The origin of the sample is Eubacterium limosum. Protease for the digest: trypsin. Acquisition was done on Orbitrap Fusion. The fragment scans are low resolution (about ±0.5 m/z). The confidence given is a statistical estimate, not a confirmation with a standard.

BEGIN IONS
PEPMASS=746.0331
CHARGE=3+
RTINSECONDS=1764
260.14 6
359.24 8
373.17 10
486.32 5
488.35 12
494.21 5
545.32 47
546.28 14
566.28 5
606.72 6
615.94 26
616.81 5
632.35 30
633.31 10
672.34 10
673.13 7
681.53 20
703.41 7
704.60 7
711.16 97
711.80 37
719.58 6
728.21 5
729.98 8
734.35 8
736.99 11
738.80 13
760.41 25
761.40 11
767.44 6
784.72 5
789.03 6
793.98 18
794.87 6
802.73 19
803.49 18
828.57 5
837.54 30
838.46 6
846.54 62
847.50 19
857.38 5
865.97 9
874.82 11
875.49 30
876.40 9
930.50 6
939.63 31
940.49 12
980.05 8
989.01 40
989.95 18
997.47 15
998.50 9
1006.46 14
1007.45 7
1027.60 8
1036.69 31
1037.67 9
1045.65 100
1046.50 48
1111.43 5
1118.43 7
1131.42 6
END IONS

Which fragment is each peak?
260.14: y2
359.24: y3
488.35: y4
545.32: y5
632.35: y6
703.41: y7
760.41: y8
875.49: y9
1006.46: y10
1131.42: b10
566.28: b10 2+
615.94: b11 2+
681.53: b12 2+
738.80: b13 2+
767.44: b14 2+
802.73: b15 2+
846.54: b16 2+
874.82: b17 2+
939.63: b18 2+
989.01: b19 2+
1045.65: b20 2+
857.38: y9-H2O
672.34: b12-H2O 2+
729.98: b13-H2O 2+
793.98: b15-H2O 2+
837.54: b16-H2O 2+
865.97: b17-H2O 2+
930.50: b18-H2O 2+
980.05: b19-H2O 2+
1036.69: b20-H2O 2+
546.28: y5 isotope
633.31: y6 isotope
761.40: y8 isotope
876.40: y9 isotope
1007.45: y10 isotope

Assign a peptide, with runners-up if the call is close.
GHIVTTETYEVMDGASGEVIK
Certainty: very strong

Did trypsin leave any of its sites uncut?
None.